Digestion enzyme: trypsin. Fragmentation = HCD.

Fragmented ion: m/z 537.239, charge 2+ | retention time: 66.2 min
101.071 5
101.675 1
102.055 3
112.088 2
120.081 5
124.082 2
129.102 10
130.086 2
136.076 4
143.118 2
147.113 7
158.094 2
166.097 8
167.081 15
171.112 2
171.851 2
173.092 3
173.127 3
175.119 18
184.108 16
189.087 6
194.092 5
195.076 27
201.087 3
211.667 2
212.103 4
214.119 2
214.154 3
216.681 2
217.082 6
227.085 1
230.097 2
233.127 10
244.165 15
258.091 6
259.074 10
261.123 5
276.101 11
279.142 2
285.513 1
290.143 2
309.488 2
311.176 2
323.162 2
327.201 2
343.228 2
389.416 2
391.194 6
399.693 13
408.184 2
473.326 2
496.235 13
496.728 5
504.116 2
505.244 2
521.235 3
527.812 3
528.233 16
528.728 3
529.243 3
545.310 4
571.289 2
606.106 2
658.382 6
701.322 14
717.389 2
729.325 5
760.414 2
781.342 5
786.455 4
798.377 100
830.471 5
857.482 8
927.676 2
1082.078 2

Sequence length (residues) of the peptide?
Residues: 8.

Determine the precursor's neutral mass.
The calculation (m/z − 1.00728) × 2 returns 1072.463 Da.

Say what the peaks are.
* 101.071 = a1
* 112.088 = Imm-R-NH3
* 120.081 = Imm-F
* 136.076 = Imm-Y
* 158.094 = y1-NH3
* 175.119 = y1
* 189.087 = internal TD-CO
* 212.103 = b2-CH4SO
* 217.082 = internal TD
* 258.091 = b2-H2O
* 259.074 = b2-NH3
* 261.123 = y4-NH3(2+)
* 276.101 = b2
* 290.143 = y2
* 391.194 = y3
* 399.693 = y6(2+)
* 521.235 = y4-NH3
* 528.233 = p-H2O(2+)
* 528.728 = p-NH3(2+)
* 701.322 = y5
* 781.342 = y6-NH3
* 798.377 = y6

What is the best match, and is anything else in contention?
QM(+15.99)PYFTDR [0.99]

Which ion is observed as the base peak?
The signal at m/z 798.377 corresponds to y6, namely the last 6 residues (PYFTDR), charge 1+.

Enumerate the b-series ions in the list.
b2.

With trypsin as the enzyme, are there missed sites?
No site was missed.